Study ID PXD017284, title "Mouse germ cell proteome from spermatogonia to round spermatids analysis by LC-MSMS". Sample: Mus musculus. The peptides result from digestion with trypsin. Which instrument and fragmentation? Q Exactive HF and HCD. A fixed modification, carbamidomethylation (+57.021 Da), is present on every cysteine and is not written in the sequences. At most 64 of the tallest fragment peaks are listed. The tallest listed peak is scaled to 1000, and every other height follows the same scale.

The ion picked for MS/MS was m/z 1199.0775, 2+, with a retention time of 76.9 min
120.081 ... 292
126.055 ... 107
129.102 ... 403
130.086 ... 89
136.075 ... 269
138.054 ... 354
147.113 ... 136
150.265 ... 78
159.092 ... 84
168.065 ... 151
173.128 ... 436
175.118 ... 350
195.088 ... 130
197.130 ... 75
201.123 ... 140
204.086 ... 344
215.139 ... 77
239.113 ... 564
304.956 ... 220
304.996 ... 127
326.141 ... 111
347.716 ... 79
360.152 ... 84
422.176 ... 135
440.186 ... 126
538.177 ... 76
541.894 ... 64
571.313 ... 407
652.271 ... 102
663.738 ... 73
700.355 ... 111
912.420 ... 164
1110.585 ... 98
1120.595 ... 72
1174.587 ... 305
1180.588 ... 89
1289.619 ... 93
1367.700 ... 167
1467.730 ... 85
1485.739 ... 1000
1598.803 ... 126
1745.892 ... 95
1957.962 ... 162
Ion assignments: 175.118 is y1, 1174.587 is y10, 1289.619 is y11, 1485.739 is y13, 1598.803 is y14, 1745.892 is y15, 1957.962 is y17, 239.113 is b2, 326.141 is b3, 440.186 is b4, 652.271 is b6, 912.420 is b8, 1467.730 is y13-H2O, 422.176 is b4-H2O, 360.152 is int(PDF), 120.081 is F immonium
Sequence: THSNPDFLPVDNCLQSVLGQR - 0.90
Precursor error: -5.8 ppm
Backbone bonds with an ion: 9 of 20
Taxon: Mus musculus
Precursor neutral mass: 2396.140 Da